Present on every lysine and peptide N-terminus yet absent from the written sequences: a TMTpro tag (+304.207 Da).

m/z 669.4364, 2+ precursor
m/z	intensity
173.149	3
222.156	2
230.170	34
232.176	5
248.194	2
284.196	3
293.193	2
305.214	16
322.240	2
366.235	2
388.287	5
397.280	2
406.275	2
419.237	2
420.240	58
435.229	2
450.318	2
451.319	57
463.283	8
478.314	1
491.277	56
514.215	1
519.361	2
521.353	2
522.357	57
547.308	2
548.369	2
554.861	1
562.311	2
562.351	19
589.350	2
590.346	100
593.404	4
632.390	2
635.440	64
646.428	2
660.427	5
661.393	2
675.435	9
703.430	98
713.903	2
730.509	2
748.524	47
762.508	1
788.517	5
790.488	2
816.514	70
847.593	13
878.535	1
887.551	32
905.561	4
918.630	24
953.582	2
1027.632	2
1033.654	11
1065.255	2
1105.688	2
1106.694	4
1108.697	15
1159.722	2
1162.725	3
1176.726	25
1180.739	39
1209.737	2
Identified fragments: b3 at 590.346, b4 at 703.430, b5 at 816.514, y3 at 635.440, b1 at 420.240, y1 at 451.319, y2 at 522.357, b2 at 491.277, y4 at 748.524, b6 at 887.551, y6 at 918.630, a3 at 562.351, intact tag at 305.214, y5 at 847.593, a4 at 675.435, a2 at 463.283, prec-H2O²⁺ at 660.427, a5 at 788.517, internal-AVI at 284.196, internal-AVIL at 397.280, y4-H2O at 730.509
First choice: DAVILAK (confidence 99%)
Mods: only the fixed ones
Chemical formula: C49[13C]14H110N10[15N]4O16
Calculated monoisotopic mass: 1336.8575 Da
Mass error: +0.5 ppm
Intensity explained: 78%
Cleavages seen: 6 of 6
Order not fixed by the main ion series: none

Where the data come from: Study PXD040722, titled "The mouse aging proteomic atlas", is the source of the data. Species: Mus musculus. Sample conditions: strain: C57BL/6J; genotype: wild type; mixed in run: ages 6, 15, 24 and 30 months. The proteins had been digested by trypsin. Which instrument? Orbitrap Fusion Lumos.